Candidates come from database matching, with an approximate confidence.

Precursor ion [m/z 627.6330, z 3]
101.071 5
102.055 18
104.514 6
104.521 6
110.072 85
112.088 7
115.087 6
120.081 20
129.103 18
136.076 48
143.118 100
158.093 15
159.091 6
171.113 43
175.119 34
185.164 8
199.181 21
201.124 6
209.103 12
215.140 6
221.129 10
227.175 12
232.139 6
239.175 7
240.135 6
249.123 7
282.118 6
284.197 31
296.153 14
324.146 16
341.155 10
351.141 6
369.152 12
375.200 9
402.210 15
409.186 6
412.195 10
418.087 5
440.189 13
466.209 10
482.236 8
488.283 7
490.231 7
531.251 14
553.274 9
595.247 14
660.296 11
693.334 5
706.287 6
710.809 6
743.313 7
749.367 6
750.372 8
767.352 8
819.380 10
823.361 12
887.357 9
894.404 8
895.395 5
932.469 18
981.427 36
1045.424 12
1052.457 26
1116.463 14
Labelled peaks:
175.119 y1 +R
409.186 y3 +SM[Oxidation]
466.209 y4 +G
595.247 y5 +E
887.357 y7 +YE
1045.424 y9 +SA
1116.463 y10 +A
171.113 b2 +GI
284.197 b3 +I
158.093 y1-NH3
402.210 y4-CH4SO
531.251 y5-CH4SO
660.296 y6-CH4SO
706.287 y6-H2O
823.361 y7-CH4SO
981.427 y9-CH4SO
143.118 a2
199.181 int(II-CO)
201.124 int(LS)
209.103 int(HA)
227.175 int(II)
282.118 int(GSH)
369.152 int(SGSH)
102.055 Imm-E
110.072 Imm-H
112.088 Imm-R-NH3
136.076 Imm-Y
Ranked matches: {"GIILSGSHASAYEEGSM[Oxidation]R": "99%"}
Elemental formula: C78H125N23O29S; Monoisotopic mass: 1879.8734 Da; Precursor error: +2.0 ppm; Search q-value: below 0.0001; Source protein: GMP synthase [glutamine-hydrolyzing] (guaA, Q7WK13); Location: 51-68; Residues whose order the peaks leave open: G1-I2, L4-H8, S10-A11, Y12-E13, S16-M17

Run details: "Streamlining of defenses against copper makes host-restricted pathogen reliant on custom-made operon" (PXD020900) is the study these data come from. Source organism: Bordetella bronchiseptica. Sample conditions: material: cells; medium: Stainer-Scholte medium. Proteins were cut into peptides with trypsin. Measured on Q Exactive.